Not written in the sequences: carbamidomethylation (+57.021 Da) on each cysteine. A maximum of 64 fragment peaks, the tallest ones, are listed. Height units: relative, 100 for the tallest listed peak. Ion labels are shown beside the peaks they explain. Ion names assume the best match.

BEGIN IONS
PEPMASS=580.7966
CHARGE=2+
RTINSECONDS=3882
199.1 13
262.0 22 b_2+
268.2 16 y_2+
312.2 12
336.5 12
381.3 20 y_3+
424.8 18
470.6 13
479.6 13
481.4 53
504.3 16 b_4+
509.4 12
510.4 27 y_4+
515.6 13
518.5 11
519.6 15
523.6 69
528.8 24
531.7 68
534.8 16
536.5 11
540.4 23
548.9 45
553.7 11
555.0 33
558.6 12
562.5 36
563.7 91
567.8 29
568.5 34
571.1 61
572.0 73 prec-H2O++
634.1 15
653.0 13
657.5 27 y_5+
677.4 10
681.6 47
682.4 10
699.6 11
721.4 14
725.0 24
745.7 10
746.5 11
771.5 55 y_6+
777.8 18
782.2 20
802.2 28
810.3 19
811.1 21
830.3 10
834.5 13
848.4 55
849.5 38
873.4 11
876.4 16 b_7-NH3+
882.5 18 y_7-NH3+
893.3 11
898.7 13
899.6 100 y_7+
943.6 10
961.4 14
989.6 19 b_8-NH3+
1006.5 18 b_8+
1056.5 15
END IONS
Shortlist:
* NM[+15.9949]QNFELLK[+8.0142]	99%
Mods: oxidation on M2 and a heavy SILAC label on K9
Precursor mass error: -0.0 ppm
Explained intensity: 26%
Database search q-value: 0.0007
Protein match: DAHP synthetase-chorismate mutase (NWMN_1630, A0A0H3K927)
Species: Staphylococcus aureus
Observed mass: 1159.579 Da

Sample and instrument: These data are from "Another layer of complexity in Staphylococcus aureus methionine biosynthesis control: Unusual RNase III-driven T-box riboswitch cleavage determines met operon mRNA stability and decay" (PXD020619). Sample from Staphylococcus aureus subsp. aureus str. Newman. Cleavage enzyme: trypsin. Ion dissociation was performed by CID. Expect fragment mass errors of up to 0.5 m/z.